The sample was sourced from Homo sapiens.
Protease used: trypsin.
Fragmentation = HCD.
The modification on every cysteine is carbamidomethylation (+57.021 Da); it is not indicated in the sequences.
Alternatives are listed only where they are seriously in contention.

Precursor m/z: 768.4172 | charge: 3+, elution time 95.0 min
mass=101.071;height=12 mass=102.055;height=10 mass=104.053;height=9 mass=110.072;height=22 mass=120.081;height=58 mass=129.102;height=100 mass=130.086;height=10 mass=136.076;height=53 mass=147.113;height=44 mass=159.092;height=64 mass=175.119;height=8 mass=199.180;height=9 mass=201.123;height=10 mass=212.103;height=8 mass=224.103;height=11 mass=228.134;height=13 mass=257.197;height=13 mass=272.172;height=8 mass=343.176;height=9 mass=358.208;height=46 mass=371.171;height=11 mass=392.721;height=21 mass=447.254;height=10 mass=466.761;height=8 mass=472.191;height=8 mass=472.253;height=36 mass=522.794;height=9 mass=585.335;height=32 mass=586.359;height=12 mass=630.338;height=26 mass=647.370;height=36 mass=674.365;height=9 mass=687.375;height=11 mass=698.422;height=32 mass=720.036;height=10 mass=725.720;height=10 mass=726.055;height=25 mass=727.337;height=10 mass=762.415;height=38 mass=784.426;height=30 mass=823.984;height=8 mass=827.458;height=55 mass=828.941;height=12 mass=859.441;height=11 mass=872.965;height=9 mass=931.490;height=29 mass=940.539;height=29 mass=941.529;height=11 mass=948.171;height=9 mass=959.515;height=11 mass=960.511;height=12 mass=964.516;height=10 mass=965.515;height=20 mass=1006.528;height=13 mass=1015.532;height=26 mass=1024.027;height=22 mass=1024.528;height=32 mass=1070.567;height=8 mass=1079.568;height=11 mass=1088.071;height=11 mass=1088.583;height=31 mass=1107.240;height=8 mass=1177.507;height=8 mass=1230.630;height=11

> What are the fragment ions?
{"y1": 147.113, "y4": 447.254, "y6": 647.370, "y7": 784.426, "y7++": 392.721, "y8": 931.490, "y9++": 522.794, "y11": 1230.630, "y15++": 859.441, "y17++": 959.515, "y18++": 1024.027, "y19++": 1088.071, "y19+++": 725.720, "b2": 257.197, "b2++": 129.102, "b5": 586.359, "b8": 960.511, "b11++": 630.338, "b14++": 828.941, "b17++": 964.516, "y1-NH3": 130.086, "y3-H2O": 358.208, "y18-NH3++": 1015.532, "y19-NH3++": 1079.568, "b4-H2O++": 228.134, "b8-NH3++": 472.253, "b18-NH3++": 1006.528, "b19-NH3++": 1070.567, "prec-H2O+++": 762.415, "internal-SL": 201.123, "Imm-Q": 101.071, "Imm-E": 102.055, "Imm-H": 110.072, "Imm-F": 120.081, "y18++ 13C": 1024.528}

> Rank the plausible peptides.
KKESLLTCLADLFHSIATQK, confident, 99%